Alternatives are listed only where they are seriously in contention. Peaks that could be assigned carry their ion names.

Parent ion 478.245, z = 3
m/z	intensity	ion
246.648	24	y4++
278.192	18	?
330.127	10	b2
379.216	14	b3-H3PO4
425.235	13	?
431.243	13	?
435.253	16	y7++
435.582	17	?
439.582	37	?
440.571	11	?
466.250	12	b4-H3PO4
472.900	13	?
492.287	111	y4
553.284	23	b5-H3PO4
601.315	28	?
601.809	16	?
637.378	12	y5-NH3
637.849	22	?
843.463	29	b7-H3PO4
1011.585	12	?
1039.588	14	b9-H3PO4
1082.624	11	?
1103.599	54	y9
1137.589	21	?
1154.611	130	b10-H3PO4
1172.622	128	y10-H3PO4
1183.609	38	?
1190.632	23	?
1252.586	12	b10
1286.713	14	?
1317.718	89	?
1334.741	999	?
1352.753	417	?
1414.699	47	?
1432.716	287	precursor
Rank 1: R[Label:13C(6)]S[Phospho]FSSQR[Label:13C(6)]PVDR[Label:13C(6)] 95%
Modifications: a heavy SILAC label on R1, phosphorylation on S2, a heavy SILAC label on R7 and a heavy SILAC label on R11
Share of listed intensity explained: 32%
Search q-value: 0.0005
Protein match: Protein PRRC2C (PRRC2C, Q9Y520)

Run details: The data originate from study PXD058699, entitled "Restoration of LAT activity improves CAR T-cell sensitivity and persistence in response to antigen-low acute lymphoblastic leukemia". Organism of origin: Homo sapiens. Protease: trypsin. The instrument was Q Exactive HF-X. Charge deconvolution was applied to those fragments whose charge was readable.